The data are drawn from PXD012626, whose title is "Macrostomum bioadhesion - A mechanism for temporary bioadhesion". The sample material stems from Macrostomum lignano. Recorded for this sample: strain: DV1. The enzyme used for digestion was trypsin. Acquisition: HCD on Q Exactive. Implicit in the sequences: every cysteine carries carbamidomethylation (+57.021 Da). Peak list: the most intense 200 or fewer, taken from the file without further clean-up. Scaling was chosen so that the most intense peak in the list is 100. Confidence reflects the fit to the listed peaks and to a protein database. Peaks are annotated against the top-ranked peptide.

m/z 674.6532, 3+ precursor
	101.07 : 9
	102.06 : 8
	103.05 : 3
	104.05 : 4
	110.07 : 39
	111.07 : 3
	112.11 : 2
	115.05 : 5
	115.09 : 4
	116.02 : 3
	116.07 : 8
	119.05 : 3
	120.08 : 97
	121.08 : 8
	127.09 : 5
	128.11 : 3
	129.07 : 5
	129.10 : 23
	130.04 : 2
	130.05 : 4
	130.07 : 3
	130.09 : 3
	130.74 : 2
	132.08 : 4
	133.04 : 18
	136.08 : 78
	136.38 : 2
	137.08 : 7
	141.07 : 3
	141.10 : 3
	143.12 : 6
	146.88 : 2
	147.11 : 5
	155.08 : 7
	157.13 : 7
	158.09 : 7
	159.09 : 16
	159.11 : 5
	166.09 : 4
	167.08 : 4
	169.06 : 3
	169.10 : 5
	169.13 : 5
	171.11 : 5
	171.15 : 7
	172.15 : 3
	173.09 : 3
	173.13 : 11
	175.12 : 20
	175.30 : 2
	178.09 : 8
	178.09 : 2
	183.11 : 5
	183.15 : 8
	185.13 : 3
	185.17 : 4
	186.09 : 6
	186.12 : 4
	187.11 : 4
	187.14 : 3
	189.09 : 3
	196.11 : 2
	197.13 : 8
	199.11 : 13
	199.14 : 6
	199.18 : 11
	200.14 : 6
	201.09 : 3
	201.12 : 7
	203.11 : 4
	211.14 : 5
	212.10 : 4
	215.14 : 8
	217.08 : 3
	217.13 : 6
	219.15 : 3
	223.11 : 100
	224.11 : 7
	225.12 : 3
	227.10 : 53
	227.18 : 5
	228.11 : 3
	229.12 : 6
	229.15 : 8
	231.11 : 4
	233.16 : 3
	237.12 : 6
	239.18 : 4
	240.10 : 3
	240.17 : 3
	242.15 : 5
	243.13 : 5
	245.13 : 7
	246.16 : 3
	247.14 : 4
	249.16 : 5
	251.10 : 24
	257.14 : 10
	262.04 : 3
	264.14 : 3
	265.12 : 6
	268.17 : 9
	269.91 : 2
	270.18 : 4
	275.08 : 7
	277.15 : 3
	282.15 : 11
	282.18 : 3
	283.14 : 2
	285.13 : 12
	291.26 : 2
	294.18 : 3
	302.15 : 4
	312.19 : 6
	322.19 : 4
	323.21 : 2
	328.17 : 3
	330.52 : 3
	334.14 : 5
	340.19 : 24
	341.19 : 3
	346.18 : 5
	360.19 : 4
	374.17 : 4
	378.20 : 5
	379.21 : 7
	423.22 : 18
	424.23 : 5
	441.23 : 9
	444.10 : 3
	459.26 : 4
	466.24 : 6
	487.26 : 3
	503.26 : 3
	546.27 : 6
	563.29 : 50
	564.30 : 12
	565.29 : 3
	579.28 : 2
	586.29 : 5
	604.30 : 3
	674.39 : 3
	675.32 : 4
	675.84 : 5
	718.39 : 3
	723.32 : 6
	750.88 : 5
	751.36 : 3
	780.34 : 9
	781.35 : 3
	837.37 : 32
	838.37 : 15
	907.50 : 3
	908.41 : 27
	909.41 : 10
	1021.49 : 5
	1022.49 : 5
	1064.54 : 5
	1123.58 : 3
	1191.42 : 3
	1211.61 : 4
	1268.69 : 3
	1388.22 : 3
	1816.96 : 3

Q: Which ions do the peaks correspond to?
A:
mz,ion
175.12,y1
322.19,y2
379.21,y3
466.24,y4
563.29,y5
282.15,y5^2
723.32,y6
780.34,y7
837.37,y8
908.41,y9
1021.49,y10
251.10,b2
158.09,y1-NH3
546.27,y5-NH3
223.11,a2
101.07,int(AG-CO)
115.05,int(GG)
129.07,int(AG)
157.13,int(LA-CO)
185.13,int(LA)
186.09,int(AGG)
187.14,int(IT-CO)
197.13,int(IT-H2O)
199.11,int(PE-CO)
215.14,int(IT)
217.13,int(FP-CO)
225.12,int(EI-H2O)
227.10,int(PE)
237.12,int(TY-CO)
242.15,int(LAG)
243.13,int(EI)
245.13,int(FP)
249.16,int(YL-CO)
265.12,int(TY)
275.08,int(GGC)
277.15,int(YL)
340.19,int(PEI)
360.19,int(ITY-H2O)
374.17,int(FPE)
378.20,int(ITY)
441.23,int(PEIT)
487.26,int(FPEI)
604.30,int(PEITY)
102.06,immonium E
120.08,immonium F
133.04,immonium C(cam)
136.08,immonium Y
121.08,immonium F isotope
137.08,immonium Y isotope
224.11,a2 isotope
228.11,int(PE) isotope
341.19,int(PEI) isotope
564.30,y5 isotope
781.35,y7 isotope
838.37,y8 isotope
909.41,y9 isotope
1022.49,y10 isotope

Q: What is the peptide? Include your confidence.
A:
1) SYFPEITYLAGGCPSGFR, probability 99%

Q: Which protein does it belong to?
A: Gelsolin (A0A1I8GIF7), residues 137 to 154; number of other genes with the same peptide: 9.

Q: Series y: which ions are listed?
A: y1, y2, y3, y4, y5, y6, y7, y8, y9 and y10.

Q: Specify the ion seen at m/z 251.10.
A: m/z 251.10 is identified as b2, representing the first 2 residues (SY), charge 1+.

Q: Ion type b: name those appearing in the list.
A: b2.